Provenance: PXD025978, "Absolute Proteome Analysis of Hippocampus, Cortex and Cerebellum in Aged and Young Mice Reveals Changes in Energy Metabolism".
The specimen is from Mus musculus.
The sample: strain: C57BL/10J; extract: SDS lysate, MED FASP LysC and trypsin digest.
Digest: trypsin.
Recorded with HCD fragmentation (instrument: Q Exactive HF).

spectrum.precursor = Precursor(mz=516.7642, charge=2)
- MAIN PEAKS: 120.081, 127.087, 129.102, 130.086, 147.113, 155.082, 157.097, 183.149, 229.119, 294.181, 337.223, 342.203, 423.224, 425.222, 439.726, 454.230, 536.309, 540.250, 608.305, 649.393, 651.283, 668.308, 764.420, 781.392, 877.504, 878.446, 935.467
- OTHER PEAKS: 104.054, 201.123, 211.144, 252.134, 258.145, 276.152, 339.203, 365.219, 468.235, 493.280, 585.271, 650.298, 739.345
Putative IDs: {"PGPLQDMFK": "99%"}
Modifications: none
Molecular formula: C47H73N11O13S
Calculated mass: 1031.5110 Da
Matched intensity: 80%
Backbone bonds with an ion: 8 of 8
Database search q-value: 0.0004
Precursor neutral mass: 1031.514 Da
Stretches of unproven order: none
Labelled peaks: Imm-M = 104.054 | Imm-F = 120.081 | a2+ = 127.087 | y1-H2O+ = 129.102 | y1-NH3+ = 130.086 | y1+ = 147.113 | b2+ = 155.082 | PL-CO internal = 183.149 | PL internal = 211.144 | b3+ = 252.134 | y2+ = 294.181 | a4+ = 337.223 | PLQ internal = 339.203 | b4+ = 365.219 | y3+ = 425.222 | y7++ = 439.726 | PLQD internal = 454.230 | y8++ = 468.235 | b5+ = 493.280 | y4+ = 540.250 | PLQDM internal = 585.271 | b6+ = 608.305 | y5-H2O+ = 650.298 | y5-NH3+ = 651.283 | y5+ = 668.308 | b7+ = 739.345 | y6+ = 781.392 | y7+ = 878.446 | y8+ = 935.467